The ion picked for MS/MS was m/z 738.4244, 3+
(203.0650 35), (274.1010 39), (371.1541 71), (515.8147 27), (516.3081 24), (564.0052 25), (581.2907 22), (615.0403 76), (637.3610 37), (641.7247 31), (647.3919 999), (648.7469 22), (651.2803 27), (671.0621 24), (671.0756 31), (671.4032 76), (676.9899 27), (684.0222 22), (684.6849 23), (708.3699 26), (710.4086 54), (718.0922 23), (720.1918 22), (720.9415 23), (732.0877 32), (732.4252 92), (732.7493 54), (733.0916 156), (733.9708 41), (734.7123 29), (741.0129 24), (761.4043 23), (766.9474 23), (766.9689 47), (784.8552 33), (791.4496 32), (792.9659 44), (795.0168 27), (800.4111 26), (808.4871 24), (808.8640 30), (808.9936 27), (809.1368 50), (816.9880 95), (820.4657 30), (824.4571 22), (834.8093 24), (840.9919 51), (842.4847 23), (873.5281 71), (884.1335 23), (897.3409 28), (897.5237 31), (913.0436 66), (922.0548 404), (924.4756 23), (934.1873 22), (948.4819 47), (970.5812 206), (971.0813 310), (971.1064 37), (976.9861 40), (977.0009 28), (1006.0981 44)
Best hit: SDAPPLTLDGIKDRVLYVLK - 90%
Mods: none
Chemical formula: C101H169N25O30
Monoisotopic mass: 2212.2467 Da
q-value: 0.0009
From protein: Acyl carrier protein, mitochondrial (Ndufab1, Q9CR21)
Residues: 69-88
Protein's organism: Mus musculus
Neutral mass: 2212.251 Da
Fragment ions: 203.0650 [b2] | 274.1010 [b3] | 371.1541 [b4] | 581.2907 [b6] | 647.3919 [y17^3] | 732.4252 [p-H2O^3] | 732.7493 [p-NH3^3] | 816.9880 [y14^2] | 873.5281 [y15^2] | 913.0436 [y16-H2O^2] | 922.0548 [y16^2] | 970.5812 [y17^2] | 971.0813 [y17^2 13C] | 1006.0981 [y18^2]

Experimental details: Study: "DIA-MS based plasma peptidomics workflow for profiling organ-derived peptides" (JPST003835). Source organism: Mus musculus. Sample details: material: kidney; extract: endogenous peptide extract. Prep note: protease digestion skipped. What were the spectra measured on? timsTOF HT.